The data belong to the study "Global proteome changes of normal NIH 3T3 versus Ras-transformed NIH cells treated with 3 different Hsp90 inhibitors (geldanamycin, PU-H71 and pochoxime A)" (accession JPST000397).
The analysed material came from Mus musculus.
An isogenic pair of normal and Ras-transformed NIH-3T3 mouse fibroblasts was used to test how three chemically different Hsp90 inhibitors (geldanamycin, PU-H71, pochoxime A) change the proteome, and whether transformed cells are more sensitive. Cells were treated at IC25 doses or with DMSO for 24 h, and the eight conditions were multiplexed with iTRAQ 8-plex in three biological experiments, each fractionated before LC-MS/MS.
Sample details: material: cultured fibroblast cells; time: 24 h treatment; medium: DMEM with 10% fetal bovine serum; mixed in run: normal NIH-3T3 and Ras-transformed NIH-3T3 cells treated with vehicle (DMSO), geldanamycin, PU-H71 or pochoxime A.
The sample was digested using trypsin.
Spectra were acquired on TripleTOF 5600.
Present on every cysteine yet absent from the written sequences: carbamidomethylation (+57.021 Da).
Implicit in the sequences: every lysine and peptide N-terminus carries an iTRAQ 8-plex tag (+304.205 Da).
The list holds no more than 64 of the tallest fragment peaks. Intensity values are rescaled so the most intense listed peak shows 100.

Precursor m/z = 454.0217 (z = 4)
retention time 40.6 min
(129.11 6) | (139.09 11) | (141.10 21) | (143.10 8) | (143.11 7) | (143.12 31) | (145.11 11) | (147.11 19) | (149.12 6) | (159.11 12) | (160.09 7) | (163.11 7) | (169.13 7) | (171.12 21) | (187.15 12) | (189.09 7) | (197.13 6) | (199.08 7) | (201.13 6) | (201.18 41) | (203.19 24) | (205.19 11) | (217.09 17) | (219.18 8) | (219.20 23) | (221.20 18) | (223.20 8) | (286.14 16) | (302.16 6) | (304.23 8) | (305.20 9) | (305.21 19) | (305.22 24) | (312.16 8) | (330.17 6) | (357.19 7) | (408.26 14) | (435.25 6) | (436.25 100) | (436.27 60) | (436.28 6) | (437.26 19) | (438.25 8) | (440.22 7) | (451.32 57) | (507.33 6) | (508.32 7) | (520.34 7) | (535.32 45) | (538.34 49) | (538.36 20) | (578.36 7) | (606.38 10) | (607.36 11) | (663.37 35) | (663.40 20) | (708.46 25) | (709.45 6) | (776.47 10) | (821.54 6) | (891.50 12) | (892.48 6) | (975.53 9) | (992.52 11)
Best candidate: MVAGLDTIGLSK
Match confidence: high, 99%
Elemental formula: C66[13C]14H141N19[15N]2O23S
Monoisotopic mass: 1812.0640 Da
Precursor mass error: -3.5 ppm
Intensity explained: 40%
Cleavages seen: 9 of 11
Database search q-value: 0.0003
Measured neutral mass: 1812.058 Da
Ions assigned: 286.14 int(GLD); 305.21 tag ion; 408.26 a1; 436.25 b1; 451.32 y1; 507.33 a2; 520.34 y2-H2O; 535.32 b2; 538.34 y2; 578.36 a3; 663.37 b4; 708.46 y4; 776.47 b5; 821.54 y5; 891.50 b6; 992.52 b7